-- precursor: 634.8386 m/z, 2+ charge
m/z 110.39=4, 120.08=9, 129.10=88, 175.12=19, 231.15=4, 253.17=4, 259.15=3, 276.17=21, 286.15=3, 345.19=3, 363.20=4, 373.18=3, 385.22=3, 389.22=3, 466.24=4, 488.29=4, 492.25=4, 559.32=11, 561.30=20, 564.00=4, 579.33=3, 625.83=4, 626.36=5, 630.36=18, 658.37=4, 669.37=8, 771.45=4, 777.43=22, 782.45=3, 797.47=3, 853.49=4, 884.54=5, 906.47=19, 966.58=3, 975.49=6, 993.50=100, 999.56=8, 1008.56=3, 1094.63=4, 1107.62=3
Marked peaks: y(1) = 175.12, y(3) = 389.22, y(4) = 488.29, y(5) = 559.32, y(6) = 630.36, y(7) = 777.43, y(8) = 906.47, y(9) = 993.50, y(10)++ = 561.30, b(2) = 276.17, b(3) = 363.20, b(4) = 492.25, y(9)-H2O = 975.49, b(2)-NH3 = 259.15, b(3)-H2O = 345.19, precursor-H2O++ = 625.83, imm. F = 120.08
Candidate: FKSEFAAVVDR
Certainty: confident
Theoretical neutral mass: 1267.6561 Da
Bond coverage: 9 of 10
Observed mass: 1267.663 Da
Stretches of unproven order: V9-D10
Apparently also in the isolation window: LRDILNQIQR, 2+, precursor 634.88. Ions: b(3) = 385.22, y(5) = 658.37, y(6) = 771.45, b(7) = 853.49, y(7) = 884.54, b(8) = 966.58, y(8) = 999.56, b(9) = 1094.63

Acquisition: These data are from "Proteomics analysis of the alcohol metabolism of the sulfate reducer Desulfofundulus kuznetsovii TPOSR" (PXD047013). Sampled organism(s): Desulfofundulus sp. TPOSR. Conditions of this sample: strain: TPOSR (DSM 110707); genome: GCF_011393055.1; material: cells; treatment: lactate (20 mM) as electron donor; time: mid-exponential phase. Enzymatic digestion was performed using trypsin. The measurements used Orbitrap Exploris 480 as the mass spectrometer and HCD for fragmentation.